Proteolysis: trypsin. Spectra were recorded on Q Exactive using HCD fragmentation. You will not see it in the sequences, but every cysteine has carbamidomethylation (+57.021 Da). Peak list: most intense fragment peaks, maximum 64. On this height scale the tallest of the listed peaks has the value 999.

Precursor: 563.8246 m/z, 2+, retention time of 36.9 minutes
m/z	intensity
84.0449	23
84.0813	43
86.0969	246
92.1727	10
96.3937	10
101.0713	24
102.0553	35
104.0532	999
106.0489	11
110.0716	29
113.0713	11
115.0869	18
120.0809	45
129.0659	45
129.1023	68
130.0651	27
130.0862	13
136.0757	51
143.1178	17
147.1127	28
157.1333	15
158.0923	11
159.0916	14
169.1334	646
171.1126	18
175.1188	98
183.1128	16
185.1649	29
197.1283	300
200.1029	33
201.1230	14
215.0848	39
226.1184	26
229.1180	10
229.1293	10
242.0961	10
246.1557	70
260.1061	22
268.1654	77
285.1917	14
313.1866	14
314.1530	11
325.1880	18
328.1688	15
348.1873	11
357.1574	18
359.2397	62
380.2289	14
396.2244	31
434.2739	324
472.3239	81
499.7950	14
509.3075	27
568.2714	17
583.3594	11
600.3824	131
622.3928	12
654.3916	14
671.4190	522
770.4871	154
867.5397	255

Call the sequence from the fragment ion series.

Since the precursor at m/z 563.8246 has charge 2+, its neutral mass is 1125.635 Da.

The y ions, taken from the C-terminus, build up from water plus a proton (19.018):
y1 175.1188: +156.1010 = R
y2 246.1557: +71.0369 = A
y3 359.2397: +113.0840 = L/I
y4 472.3239: +113.0842 = L/I
y5 600.3824: +128.0585 = Q
y6 671.4190: +71.0366 = A
y7 770.4871: +99.0681 = V
y8 867.5397: +97.0526 = P
Delta (MH+ - last y): 259.10 = a gap, perhaps C(+57.02) + V, or M + Q

b ions, from the N-terminus, starting at a proton (1.007):
b? 129.0659: +128.0586 = a gap, perhaps Q, or A + G
b? 260.1061: +131.0402 = M
b? 357.1574: +97.0513 = P

Putting the steps together: <gap 128.0586>MPVAQLLAR. This is not a full sequence. Read L as L or I.

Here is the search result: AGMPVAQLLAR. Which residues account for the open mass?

128.0586 = AG (calculated 128.059)
Its calculated mass is 1125.633 Da, and the precursor gives 1125.635.

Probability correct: 99%
Interpreted peaks: 104.0532 (immonium M), 169.1334 (internal PV-CO), 671.4190 (y6+), 434.2739 (y8++), 197.1283 (internal PV), 867.5397 (y8+), 86.0969 (immonium L/I), 770.4871 (y7+), 600.3824 (y5+), 175.1188 (y1+), 472.3239 (y4+), 268.1654 (internal PVA), 246.1557 (y2+), 359.2397 (y3+), 129.0659 (b2+), 200.1029 (internal AQ), 396.2244 (internal PVAQ), 509.3075 (internal PVAQL), 101.0713 (a2+), 84.0449 (immonium Q-NH3), 260.1061 (b3+), 357.1574 (b4+), 171.1126 (internal VA), 143.1178 (internal VA-CO), 328.1688 (internal MPV), 499.7950 (y9++), 654.3916 (y6-NH3+), 313.1866 (internal AQL), 622.3928 (internal PVAQLL), 158.0923 (y1-NH3+), 583.3594 (y5-NH3+), 229.1293 (y2-NH3+), 242.0961 (b3-H2O+)